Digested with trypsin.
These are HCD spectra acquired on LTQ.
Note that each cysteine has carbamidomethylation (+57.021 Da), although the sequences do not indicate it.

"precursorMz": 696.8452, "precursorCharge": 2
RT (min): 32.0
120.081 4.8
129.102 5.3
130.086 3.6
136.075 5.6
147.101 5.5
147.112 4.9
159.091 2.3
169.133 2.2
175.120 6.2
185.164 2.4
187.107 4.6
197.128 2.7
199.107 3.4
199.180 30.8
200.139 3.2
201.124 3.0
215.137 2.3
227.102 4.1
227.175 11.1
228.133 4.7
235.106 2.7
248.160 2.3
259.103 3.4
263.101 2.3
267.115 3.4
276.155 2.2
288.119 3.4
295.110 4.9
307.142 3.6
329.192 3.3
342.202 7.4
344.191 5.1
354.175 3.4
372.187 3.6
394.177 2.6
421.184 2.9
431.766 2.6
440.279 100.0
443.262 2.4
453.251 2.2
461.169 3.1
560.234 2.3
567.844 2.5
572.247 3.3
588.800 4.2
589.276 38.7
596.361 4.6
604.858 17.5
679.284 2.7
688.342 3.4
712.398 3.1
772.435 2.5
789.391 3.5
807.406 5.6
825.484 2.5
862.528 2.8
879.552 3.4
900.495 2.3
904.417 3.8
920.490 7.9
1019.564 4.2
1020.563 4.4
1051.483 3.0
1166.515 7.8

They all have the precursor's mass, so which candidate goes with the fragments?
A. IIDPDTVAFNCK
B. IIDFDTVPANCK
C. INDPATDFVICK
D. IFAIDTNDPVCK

Which one? B, IIDFDTVPANCK. b and y ions with a match: 7 for A, 11 for B, 3 for C and 2 for D.

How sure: 0.99
What each peak is: 589.276 y5, 199.180 a2, 227.175 b2, 1166.515 y10, 342.202 b3, 129.102 y1-H2O, 147.112 y1, 120.081 immonium F, 904.417 y8, 307.142 y2, 130.086 y1-NH3, 789.391 y7, 688.342 y6, 572.247 y5-NH3, 1051.483 y9, 421.184 y3